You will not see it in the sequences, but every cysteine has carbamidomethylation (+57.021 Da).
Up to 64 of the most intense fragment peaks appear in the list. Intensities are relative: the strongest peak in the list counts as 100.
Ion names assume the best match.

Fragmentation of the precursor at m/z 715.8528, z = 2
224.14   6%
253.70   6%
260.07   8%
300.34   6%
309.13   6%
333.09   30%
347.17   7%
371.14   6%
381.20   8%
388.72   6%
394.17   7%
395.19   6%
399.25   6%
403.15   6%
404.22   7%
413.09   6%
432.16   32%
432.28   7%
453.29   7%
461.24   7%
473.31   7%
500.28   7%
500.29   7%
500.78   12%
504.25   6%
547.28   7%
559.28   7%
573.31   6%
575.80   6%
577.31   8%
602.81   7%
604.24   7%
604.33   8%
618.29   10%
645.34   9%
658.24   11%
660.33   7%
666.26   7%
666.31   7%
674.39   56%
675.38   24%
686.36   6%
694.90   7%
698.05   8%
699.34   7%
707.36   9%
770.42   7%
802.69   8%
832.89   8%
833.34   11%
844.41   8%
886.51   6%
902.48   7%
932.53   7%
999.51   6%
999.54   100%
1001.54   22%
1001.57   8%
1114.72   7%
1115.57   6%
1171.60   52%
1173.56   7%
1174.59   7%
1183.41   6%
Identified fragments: 674.39: y6, 902.48: y8 +EV, 999.54: y9 +P, 500.28: y9++, 1171.60: y11 +GD, 666.31: y12++ +C, 432.16: b4, 658.24: b6 +PE, 577.31: y11-H2O++, 333.09: internal CGD
Suggested sequence: VCGDPEVTVDALR
P(correct): 99%
Molecular formula: C59H99N17O22S | Calculated mass: 1429.6871 Da | Cleavages seen: 6 of 12 | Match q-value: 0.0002 | Protein's organism: Homo sapiens

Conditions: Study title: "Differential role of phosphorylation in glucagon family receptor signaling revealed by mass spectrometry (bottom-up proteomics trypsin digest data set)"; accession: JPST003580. organism=Homo sapiens. Peptides were generated by digestion with trypsin.